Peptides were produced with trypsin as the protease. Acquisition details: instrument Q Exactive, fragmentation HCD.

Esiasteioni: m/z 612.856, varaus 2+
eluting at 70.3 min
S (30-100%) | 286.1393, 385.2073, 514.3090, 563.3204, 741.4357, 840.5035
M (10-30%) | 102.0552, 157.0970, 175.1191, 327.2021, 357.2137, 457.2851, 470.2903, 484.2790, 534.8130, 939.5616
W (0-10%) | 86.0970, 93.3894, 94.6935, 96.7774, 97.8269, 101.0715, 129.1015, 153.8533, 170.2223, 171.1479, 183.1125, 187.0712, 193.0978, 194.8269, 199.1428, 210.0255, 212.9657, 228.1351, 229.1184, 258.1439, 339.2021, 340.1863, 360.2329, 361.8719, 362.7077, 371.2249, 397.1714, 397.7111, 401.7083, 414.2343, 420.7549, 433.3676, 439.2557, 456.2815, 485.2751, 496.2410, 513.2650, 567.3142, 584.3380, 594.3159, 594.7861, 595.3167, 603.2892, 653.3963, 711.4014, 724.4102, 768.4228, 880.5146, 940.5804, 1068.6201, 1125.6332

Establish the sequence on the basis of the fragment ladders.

Precursor m/z 612.856, charge 2+, neutral mass 1223.697 Da.

In the y series, reading runs from the C-terminus and begins at water plus a proton (19.018):
y1 175.1191: +156.1013 = R
y3 360.2329: +185.1138 = a gap (could be G + K, in either order)
y4 457.2851: +97.0522 = P
y5 514.3090: +57.0239 = G
y7 741.4357: +227.1267 = a gap (could be A + R, or L/I + N, or Q + V, in either order)
y8 840.5035: +99.0678 = V
y9 939.5616: +99.0581 = V
y10 1068.6201: +129.0585 = E
y11 1125.6332: +57.0131 = G
Step from the final y ion to the whole peptide (MH+): 99.07 = V

b series, read from the N-terminus, beginning at a proton (1.007):
b? 157.0970: +156.0897 = a gap (could be R, or G + V, in either order)
b? 286.1393: +129.0423 = E
b? 385.2073: +99.0680 = V
b? 484.2790: +99.0717 = V
b? 711.4014: +227.1224 = a gap (could be A + R, or L/I + N, or Q + V, in either order)
b? 768.4228: +57.0214 = G

Partial sequence: VGEVV[227.1224]GP[185.1138]R.

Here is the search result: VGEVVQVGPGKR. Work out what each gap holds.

227.1224 = QV (calculated 227.127)
185.1138 = GK (calculated 185.116)
Calculated mass 1223.699 Da; observed 1223.697 Da.

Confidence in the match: 99%
Identified fragments: imm Q 101.0715, imm E 102.0552, a2 129.1015, b2 157.0970, internal VV-CO 171.1479, y1 175.1191, internal GE 187.0712, internal VV 199.1428, internal VQ 228.1351, internal EV 229.1184, a3 258.1439, b3 286.1393, internal VVQ 327.2021, a4 357.2137, y3 360.2329, y7-NH3 2+ 362.7077, y7 2+ 371.2249, b4 385.2073, y8 2+ 420.7549, a5 456.2815, y4 457.2851, y9 2+ 470.2903, b5 484.2790, y5 514.3090, y10 2+ 534.8130, y11 2+ 563.3204, b7 711.4014, y7-NH3 724.4102, y7 741.4357, b8 768.4228, y8 840.5035, y9 939.5616, y10 1068.6201, y11 1125.6332